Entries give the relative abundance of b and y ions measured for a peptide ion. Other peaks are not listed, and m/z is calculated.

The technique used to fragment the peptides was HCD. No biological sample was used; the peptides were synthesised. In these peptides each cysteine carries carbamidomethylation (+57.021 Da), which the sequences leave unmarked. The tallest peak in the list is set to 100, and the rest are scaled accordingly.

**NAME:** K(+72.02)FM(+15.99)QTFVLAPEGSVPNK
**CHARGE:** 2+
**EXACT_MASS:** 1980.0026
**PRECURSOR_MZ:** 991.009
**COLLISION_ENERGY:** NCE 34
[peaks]
147.113; 12 [y1]
261.156; 12 [y2]
348.192; 32 [b2]
358.208; 100 [y3]
457.277; 10 [y4]
495.227; 20 [b3]
601.330; 8 [y6]
623.286; 6 [b4]
827.426; 53 [y8]
898.463; 25 [y9]
970.470; 13 [b7]
1011.547; 19 [y10]
1110.615; 12 [y11]
1257.684; 8 [y12]

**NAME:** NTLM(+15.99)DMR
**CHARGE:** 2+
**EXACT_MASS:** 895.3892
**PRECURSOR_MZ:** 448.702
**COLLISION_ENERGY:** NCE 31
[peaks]
175.119; 26 [y1]
216.098; 48 [b2]
284.615; 3 [y4^2+]
306.159; 78 [y2]
329.182; 9 [b3]
341.157; 15 [y5^2+]
391.680; 7 [y6^2+]
421.186; 31 [y3]
476.217; 1 [b4]
568.222; 100 [y4]
591.244; 1 [b5]
681.306; 77 [y5]
782.354; 12 [y6]

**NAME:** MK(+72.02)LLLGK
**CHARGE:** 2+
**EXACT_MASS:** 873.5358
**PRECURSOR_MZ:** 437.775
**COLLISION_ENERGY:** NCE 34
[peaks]
147.113; 41 [y1]
204.134; 100 [y2]
317.218; 87 [y3]
332.164; 60 [b2]
430.302; 40 [y4]
445.248; 51 [b3]
543.386; 56 [y5]
558.332; 10 [b4]
743.503; 37 [y6]

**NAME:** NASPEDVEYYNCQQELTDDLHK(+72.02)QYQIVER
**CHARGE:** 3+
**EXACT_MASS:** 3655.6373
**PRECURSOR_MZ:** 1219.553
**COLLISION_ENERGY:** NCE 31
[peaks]
175.119; 52 [y1]
186.087; 100 [b2]
273.119; 16 [b3]
304.162; 14 [y2]
370.172; 9 [b4]
403.230; 14 [y3]
404.222; 5 [y6^2+]
468.251; 10 [y7^2+]
499.215; 4 [b5]
516.314; 3 [y4]
614.242; 6 [b6]
636.838; 5 [y9^2+]
644.373; 5 [y5]
693.380; 6 [y10^2+]
750.894; 3 [y11^2+]
807.436; 33 [y6]
808.407; 11 [y12^2+]
842.353; 1 [b8]
858.931; 10 [y13^2+]
935.495; 7 [y7]
1005.416; 8 [b9]
1108.053; 3 [y17^2+]
1135.611; 15 [y8]
1245.090; 5 [y19^2+]
1272.670; 3 [y9]
1361.582; 4 [b22^2+]
1385.754; 30 [y10]
1500.781; 5 [y11]
1507.143; 8 [b24^2+]
1615.807; 2 [y12]
1716.855; 3 [y13]

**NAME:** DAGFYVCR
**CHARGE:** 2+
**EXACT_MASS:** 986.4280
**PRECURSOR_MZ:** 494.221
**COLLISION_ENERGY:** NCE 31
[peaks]
175.119; 100 [y1]
187.071; 43 [b2]
244.093; 32 [b3]
299.144; 5 [y4^2+]
335.150; 17 [y2]
391.161; 7 [b4]
434.218; 20 [y3]
597.281; 63 [y4]
744.350; 39 [y5]
801.371; 57 [y6]
872.408; 3 [y7]